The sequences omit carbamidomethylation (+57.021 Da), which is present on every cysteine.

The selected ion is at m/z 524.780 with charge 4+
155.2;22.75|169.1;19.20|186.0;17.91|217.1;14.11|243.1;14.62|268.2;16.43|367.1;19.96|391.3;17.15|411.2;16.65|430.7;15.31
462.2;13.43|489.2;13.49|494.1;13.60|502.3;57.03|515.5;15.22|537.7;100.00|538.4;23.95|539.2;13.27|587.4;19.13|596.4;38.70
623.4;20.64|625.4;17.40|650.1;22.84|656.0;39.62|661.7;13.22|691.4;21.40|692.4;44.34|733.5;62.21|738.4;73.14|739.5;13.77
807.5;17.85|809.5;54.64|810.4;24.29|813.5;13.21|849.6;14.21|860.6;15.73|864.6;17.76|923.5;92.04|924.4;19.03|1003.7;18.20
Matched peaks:
y11 2+	537.7
b8	923.5
b6	738.4
y7	733.5
y10 2+	502.3
b7	809.5
y6	596.4
b7 iso1	810.4
y1	155.2
b5	623.4
y12 2+	587.4
b8 iso1	924.4
y10	1003.7
b3	411.2
y2	268.2
b17-H2O 2+	849.6
b6 iso1	739.5
Shortlist:
- IMR[Label:13C(6)15N(4)]PDDANVAGNVHGGTILK[Label:13C(6)15N(2)] (prob. 99%)
Elemental formula: C76[13C]12H148N22[15N]6O28S
Bond coverage: 11 of 19

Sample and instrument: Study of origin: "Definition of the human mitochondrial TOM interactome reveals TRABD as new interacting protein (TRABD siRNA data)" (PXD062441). Species sampled: Homo sapiens. Sample details: strain: HEK293 Flp-In T-REx; material: whole cell lysate; medium: SILAC DMEM high glucose with 10% dialyzed FBS; time: 72 h after siRNA transfection; silac mix: TRABD siRNA versus non-targeting siRNA. Cleavage enzyme: trypsin. The fragmentation method was HCD, and the measurements were made on Orbitrap Ascend. Fragment m/z values are accurate only to about 0.5.